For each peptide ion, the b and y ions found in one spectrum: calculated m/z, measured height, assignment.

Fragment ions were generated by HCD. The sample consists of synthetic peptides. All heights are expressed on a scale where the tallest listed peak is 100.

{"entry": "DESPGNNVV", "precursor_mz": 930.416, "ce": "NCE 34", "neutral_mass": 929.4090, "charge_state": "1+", "mass": [217.155, 245.077, 331.198, 332.109, 429.162, 445.241, 486.183, 599.315, 600.226, 686.347, 714.269, 813.337], "int": [1, 15, 1, 10, 1, 1, 3, 100, 4, 11, 11, 8], "assignment": ["y2", "b2", "y3", "b3", "b4", "y4", "b5", "y6", "b6", "y7", "b7", "b8"]}

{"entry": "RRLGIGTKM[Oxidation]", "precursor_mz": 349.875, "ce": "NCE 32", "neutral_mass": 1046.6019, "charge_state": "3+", "mass": [157.108, 166.053, 242.161, 294.148, 298.703, 313.210, 327.214, 377.738, 395.196, 441.785, 452.217, 483.315, 653.421, 754.468], "int": [13, 100, 10, 18, 7, 27, 50, 52, 3, 87, 11, 5, 35, 7], "assignment": ["b2^2+", "y1", "b4^2+", "y2", "b5^2+", "b2", "b6^2+", "b7^2+", "y3", "b8^2+", "y4", "b4", "b6", "b7"]}

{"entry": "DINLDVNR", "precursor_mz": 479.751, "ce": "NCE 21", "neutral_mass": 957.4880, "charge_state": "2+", "mass": [175.119, 229.118, 289.162, 343.161, 365.696, 388.230, 422.238, 456.245, 503.257, 571.272, 616.341, 730.384], "int": [1, 31, 5, 28, 14, 12, 3, 7, 50, 2, 31, 100], "assignment": ["y1", "b2", "y2", "b3", "y6^2+", "y3", "y7^2+", "b4", "y4", "b5", "y5", "y6"]}

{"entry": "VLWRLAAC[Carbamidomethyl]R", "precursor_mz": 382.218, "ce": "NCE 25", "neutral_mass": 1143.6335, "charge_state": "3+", "mass": [175.119, 213.160, 239.116, 278.174, 334.716, 335.150, 373.708, 406.187, 466.748, 477.224, 523.290, 555.340, 590.308, 668.424], "int": [1, 3, 1, 1, 1, 1, 2, 2, 100, 2, 63, 1, 3, 1], "assignment": ["y1", "b2", "y4^2+", "b4^2+", "b5^2+", "y2", "y6^2+", "y3", "y7^2+", "y4", "y8^2+", "b4", "y5", "b5"]}

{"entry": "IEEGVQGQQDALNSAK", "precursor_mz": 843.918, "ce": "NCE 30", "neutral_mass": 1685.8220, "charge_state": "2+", "mass": [147.113, 218.150, 243.134, 305.182, 372.177, 419.225, 429.198, 528.266, 532.309, 580.289, 603.346, 629.823, 656.325, 658.334, 713.346, 718.373, 722.855, 787.376, 841.405, 846.432, 969.464, 974.490, 1031.512, 1155.528, 1159.570, 1258.639, 1268.612, 1315.660, 1444.703, 1573.745], "int": [11, 10, 58, 21, 15, 34, 27, 15, 22, 12, 22, 4, 8, 2, 3, 25, 7, 3, 3, 29, 2, 14, 100, 2, 53, 8, 1, 16, 10, 1], "assignment": ["y1", "y2", "b2", "y3", "b3", "y4", "b4", "b5", "y5", "y11^2+", "y6", "y12^2+", "b6", "y13^2+", "b7", "y7", "y14^2+", "y15^2+", "b8", "y8", "b9", "y9", "y10", "b11", "y11", "y12", "b12", "y13", "y14", "y15"]}